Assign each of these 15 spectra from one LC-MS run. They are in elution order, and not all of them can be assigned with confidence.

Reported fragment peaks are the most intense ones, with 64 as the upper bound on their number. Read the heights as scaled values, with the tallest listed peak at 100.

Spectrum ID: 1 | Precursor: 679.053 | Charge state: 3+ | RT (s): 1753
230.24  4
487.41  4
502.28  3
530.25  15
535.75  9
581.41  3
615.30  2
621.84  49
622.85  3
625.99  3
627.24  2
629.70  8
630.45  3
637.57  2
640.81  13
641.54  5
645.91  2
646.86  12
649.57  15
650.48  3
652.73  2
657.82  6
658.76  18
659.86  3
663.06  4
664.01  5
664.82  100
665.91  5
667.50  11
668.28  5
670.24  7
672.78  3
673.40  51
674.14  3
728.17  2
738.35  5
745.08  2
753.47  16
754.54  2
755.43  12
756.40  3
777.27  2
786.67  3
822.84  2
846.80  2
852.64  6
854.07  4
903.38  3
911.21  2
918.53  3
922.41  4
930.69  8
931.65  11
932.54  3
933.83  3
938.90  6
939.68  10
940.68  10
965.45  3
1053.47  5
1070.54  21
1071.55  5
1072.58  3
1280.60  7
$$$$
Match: unknown
Precursor neutral mass: 2034.137 Da

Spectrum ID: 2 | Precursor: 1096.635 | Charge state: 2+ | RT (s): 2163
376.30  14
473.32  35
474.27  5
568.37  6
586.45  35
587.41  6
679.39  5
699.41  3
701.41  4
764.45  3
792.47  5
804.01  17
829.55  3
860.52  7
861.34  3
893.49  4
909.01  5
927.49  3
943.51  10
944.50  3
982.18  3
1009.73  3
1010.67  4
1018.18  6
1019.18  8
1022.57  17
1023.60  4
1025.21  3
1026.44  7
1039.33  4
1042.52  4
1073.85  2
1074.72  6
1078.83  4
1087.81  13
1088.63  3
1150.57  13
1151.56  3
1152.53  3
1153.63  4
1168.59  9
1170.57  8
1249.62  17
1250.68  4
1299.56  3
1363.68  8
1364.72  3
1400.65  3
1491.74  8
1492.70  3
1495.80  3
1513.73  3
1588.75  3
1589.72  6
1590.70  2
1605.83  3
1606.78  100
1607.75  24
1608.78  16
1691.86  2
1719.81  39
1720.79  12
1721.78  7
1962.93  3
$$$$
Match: unidentified
Precursor neutral mass: 2191.255 Da

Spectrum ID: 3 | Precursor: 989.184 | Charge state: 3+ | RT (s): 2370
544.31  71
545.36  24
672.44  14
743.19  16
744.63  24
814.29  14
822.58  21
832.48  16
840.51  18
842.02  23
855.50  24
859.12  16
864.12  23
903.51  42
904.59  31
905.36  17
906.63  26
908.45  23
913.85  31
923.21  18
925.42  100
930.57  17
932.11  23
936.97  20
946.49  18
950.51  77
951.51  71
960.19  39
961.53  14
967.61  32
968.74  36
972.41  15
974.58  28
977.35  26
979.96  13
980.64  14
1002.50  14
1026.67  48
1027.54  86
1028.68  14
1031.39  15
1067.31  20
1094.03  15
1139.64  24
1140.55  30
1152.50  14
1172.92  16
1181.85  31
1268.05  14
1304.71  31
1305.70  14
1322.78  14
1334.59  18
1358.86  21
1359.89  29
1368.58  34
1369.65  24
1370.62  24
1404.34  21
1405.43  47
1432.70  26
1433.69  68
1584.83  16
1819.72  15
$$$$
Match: unidentified
Precursor neutral mass: 2964.530 Da

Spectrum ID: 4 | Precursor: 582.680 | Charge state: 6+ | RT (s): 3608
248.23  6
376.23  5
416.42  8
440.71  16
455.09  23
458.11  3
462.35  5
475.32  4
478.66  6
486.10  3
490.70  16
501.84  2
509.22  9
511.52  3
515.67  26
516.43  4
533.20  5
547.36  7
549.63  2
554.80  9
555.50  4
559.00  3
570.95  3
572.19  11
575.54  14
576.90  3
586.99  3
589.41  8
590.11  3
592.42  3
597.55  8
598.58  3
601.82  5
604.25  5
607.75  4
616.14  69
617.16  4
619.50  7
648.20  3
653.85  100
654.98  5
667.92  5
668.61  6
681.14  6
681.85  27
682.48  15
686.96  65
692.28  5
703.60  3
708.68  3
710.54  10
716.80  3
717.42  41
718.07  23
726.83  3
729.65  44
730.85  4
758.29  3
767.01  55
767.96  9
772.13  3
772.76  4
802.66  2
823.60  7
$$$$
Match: unidentified
Precursor neutral mass: 3490.036 Da

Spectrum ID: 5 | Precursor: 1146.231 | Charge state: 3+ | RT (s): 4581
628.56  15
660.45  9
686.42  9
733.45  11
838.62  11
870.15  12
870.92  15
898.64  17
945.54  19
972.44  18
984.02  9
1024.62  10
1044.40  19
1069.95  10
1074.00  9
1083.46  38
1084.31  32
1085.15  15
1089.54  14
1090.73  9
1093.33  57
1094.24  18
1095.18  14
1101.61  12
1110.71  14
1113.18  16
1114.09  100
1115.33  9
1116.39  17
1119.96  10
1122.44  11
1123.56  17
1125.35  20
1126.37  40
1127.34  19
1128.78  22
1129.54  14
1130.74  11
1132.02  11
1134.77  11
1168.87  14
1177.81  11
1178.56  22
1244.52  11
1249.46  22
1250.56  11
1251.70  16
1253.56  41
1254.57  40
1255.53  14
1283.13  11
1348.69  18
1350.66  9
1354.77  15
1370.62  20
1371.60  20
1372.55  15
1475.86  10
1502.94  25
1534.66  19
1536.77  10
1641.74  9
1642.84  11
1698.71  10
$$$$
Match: unassigned
Precursor neutral mass: 3435.671 Da

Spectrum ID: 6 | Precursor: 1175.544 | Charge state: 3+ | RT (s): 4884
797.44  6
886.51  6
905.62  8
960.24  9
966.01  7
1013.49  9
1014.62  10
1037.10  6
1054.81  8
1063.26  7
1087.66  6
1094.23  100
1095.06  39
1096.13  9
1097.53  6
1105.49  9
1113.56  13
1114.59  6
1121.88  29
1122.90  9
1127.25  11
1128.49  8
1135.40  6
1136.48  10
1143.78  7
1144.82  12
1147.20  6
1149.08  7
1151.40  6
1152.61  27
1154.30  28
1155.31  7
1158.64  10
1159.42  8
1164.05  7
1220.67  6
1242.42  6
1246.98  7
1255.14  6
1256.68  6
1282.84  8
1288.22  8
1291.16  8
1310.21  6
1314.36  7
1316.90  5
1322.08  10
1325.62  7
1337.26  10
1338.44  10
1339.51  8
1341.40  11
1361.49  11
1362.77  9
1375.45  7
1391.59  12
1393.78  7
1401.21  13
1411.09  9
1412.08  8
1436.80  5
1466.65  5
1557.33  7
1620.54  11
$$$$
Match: none found
Precursor neutral mass: 3523.610 Da

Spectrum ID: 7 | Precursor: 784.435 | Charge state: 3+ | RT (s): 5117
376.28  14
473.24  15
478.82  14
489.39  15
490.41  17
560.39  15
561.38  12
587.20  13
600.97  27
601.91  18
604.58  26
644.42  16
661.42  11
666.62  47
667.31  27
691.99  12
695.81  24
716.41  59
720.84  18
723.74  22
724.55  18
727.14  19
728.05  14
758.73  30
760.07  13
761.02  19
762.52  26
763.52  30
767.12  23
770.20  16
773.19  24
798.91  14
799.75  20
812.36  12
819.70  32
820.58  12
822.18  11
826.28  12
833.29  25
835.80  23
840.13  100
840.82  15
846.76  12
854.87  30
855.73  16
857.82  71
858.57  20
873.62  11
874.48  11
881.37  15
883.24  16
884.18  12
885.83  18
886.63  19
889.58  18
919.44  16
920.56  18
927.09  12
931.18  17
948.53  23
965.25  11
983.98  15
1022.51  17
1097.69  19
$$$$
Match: unknown
Precursor neutral mass: 2350.283 Da

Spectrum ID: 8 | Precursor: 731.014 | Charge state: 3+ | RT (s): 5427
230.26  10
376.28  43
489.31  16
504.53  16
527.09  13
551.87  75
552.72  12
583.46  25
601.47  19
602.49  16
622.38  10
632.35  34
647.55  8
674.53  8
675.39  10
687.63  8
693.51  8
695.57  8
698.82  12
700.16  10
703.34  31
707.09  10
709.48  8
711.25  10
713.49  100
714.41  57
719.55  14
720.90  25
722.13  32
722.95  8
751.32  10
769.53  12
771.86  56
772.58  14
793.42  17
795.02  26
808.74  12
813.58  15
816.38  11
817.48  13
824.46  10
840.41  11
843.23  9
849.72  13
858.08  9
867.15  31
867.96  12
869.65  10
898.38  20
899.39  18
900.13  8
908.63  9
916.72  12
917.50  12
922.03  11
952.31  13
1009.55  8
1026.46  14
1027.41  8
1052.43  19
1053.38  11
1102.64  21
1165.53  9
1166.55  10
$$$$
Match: [TMT6plex]-YGM[Oxidation]NC[Nethylmaleimide]LIQFEDFANR (prob. 0.90)
Chemical formula: C94[13C]4H144N23[15N]O29S2
Protein match: NADP-dependent malic enzyme (Me1, P06801)
Precursor neutral mass: 2190.020 Da
Residues the ladder does not order: G2-N4, C5-L6, N14-R15
Ions assigned:
376.28,y6++
489.31,y4-H2O
583.46,b7++
622.38,y5
647.55,b8++
711.25,b4
720.90,b9++
751.32,y6
843.23,b11++
898.38,y7
900.13,y14++
916.72,b12++
952.31,b13++
1026.46,y8
1027.41,y8 isotope
1052.43,b6
1053.38,b6 isotope
1165.53,b7

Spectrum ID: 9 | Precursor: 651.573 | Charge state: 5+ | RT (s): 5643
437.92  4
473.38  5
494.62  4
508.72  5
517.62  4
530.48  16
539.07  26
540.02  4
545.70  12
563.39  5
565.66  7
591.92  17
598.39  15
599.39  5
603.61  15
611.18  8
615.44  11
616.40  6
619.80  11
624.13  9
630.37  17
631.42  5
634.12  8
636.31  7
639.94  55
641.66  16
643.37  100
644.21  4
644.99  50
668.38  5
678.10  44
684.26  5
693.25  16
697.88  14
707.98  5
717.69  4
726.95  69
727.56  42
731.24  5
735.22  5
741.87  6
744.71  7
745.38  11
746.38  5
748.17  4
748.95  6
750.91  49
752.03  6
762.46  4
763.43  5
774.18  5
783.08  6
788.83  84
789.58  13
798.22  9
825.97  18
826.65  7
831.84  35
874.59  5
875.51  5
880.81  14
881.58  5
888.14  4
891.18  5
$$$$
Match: no reliable match
Precursor neutral mass: 3252.829 Da

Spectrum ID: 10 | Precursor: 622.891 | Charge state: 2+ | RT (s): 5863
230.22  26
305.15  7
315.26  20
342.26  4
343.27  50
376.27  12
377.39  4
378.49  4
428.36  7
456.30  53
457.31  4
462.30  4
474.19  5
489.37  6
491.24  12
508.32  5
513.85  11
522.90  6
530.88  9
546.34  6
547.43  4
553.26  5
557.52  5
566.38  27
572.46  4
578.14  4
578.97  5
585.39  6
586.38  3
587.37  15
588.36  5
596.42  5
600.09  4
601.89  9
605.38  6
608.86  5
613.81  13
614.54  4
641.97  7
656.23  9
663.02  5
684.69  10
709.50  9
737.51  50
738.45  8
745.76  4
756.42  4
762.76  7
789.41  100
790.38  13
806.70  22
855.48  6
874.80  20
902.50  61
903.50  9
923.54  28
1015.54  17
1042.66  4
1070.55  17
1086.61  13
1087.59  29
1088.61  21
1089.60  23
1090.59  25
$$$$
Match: [TMT6plex]-IIPAIWFR (prob. 0.85)
Chemical formula: C60[13C]4H98N13[15N]O11
Protein match: Endoplasmic reticulum-Golgi intermediate compartment protein 1 (Ergic1, Q9DC16)
Precursor neutral mass: 1243.767 Da
Residues the ladder does not order: A4-I5
Ions assigned:
305.15,y2-NH3
315.26,a1
343.27,b1
428.36,a2
456.30,b2
457.31,b2 isotope
491.24,y3-NH3
508.32,y3
553.26,b3
596.42,a4
613.81,precursor-H2O++
709.50,a5
737.51,b5
738.45,b5 isotope
789.41,y6
790.38,y6 isotope
902.50,y7
903.50,y7 isotope
923.54,b6
1042.66,a7
1070.55,b7

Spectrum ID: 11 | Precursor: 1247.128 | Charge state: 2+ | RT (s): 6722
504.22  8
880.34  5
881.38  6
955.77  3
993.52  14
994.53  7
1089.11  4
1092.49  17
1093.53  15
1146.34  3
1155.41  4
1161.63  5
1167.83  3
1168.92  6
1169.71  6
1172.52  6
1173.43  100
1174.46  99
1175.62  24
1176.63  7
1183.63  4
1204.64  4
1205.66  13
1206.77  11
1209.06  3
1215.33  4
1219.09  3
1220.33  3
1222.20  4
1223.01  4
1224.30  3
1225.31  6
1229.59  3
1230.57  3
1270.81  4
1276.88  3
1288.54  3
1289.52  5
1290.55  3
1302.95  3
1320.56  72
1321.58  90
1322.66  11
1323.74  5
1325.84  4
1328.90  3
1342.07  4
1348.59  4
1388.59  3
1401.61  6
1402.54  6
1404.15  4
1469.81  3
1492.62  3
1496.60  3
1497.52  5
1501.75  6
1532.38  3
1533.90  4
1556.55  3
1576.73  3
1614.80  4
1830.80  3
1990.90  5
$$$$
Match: [TMT6plex]-EASFSELVLDPGTSVIDTC[Nethylmaleimide]R (prob. 0.90)
Chemical formula: C105[13C]4H174N25[15N]O38S
Protein match: Tyrosine--tRNA ligase, mitochondrial (Yars2, Q8BYL4)
Precursor neutral mass: 2492.241 Da
Residues the ladder does not order: E1-E6, P11-D17, T18-R20
Ions assigned:
504.22,y3
880.34,b6
993.52,b7
994.53,b7 isotope
1092.49,b8
1093.53,b8 isotope
1155.41,y10-H2O
1173.43,y10
1205.66,b9
1206.77,b9 isotope
1288.54,y11
1320.56,b10
1401.61,y12
1402.54,y12 isotope

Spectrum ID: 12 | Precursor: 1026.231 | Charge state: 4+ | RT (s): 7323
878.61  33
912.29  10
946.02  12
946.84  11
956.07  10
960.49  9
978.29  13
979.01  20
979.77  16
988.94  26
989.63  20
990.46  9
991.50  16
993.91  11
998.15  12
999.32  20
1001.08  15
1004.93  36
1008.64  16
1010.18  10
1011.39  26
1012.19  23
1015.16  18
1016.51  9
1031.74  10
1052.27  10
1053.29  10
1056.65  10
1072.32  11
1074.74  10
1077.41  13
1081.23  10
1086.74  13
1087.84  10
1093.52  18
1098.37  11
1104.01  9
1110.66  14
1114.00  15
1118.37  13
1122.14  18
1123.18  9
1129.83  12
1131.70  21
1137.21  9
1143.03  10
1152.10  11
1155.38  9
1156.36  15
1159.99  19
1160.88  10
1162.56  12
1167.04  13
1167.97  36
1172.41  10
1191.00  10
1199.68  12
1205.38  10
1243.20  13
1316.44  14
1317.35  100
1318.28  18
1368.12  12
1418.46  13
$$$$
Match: none found
Precursor neutral mass: 4100.895 Da

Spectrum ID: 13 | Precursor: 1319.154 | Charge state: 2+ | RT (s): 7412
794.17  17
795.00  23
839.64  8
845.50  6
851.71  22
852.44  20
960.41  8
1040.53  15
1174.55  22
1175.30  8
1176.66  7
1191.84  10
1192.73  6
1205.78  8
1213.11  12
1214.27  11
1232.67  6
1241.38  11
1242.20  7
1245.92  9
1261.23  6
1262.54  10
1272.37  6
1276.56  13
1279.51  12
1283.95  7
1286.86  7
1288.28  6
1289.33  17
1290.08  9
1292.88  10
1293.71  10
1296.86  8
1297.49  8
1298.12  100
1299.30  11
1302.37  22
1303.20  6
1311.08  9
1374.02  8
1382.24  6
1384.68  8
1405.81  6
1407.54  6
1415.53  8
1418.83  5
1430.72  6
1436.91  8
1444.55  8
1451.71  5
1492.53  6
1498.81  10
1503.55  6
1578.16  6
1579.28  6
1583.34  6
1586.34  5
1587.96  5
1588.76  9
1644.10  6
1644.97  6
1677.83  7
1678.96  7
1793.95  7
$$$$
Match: unassigned
Precursor neutral mass: 2636.293 Da

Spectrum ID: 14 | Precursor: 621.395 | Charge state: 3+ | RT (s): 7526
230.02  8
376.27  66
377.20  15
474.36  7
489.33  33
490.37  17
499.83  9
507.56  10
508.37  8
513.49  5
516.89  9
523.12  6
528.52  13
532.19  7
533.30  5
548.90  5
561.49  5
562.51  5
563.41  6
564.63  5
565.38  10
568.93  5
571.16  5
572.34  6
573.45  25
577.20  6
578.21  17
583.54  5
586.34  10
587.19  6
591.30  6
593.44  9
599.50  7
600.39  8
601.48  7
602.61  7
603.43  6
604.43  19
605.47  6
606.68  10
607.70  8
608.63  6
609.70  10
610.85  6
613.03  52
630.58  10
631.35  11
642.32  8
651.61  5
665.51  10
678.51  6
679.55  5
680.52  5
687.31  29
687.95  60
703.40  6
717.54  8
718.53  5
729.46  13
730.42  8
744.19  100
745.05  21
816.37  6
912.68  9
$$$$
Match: unassigned
Precursor neutral mass: 1861.163 Da

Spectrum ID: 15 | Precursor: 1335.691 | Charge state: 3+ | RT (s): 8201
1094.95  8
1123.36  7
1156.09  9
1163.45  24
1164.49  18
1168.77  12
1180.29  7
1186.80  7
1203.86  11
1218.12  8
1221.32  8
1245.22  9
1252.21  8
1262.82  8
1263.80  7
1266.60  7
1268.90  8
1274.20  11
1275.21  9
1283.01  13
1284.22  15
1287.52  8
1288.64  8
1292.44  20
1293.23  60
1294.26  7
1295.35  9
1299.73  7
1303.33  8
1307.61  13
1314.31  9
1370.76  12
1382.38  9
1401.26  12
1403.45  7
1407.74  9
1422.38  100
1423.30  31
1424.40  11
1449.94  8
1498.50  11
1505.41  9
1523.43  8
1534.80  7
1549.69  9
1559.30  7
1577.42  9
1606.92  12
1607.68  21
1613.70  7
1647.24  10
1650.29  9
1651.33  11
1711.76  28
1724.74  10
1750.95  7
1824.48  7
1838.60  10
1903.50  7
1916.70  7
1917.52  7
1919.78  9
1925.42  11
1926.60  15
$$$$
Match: [TMT6plex]-TC[Nethylmaleimide]FSPASDGSDFTFLRPLSVQQPSALALEPEALR (prob. 0.30)
Precursor neutral mass: 4004.051 Da
Ions assigned:
1163.45,b8
1164.49,b8 isotope
1266.60,y12
1292.44,y23++
1307.61,b10
1606.92,y30++
1650.29,y31++

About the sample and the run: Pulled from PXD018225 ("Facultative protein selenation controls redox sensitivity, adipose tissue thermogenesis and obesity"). Sample: Mus musculus. The study developed a mass spectrometric method to detect selenium incorporated into proteins in place of sulfur, focusing on thermogenic adipose tissue in mice. It examined facultative selenocysteine incorporation at cysteine sites such as UCP1 C253 and the effect of dietary selenium supplementation. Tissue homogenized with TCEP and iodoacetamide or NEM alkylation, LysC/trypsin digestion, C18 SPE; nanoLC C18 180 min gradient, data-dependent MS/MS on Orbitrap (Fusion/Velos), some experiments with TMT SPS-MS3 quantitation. Digestion enzyme: trypsin. Fragmentation by CID; spectra measured on LTQ Orbitrap Velos. Low-resolution MS/MS; allow 0.5 m/z on fragment masses.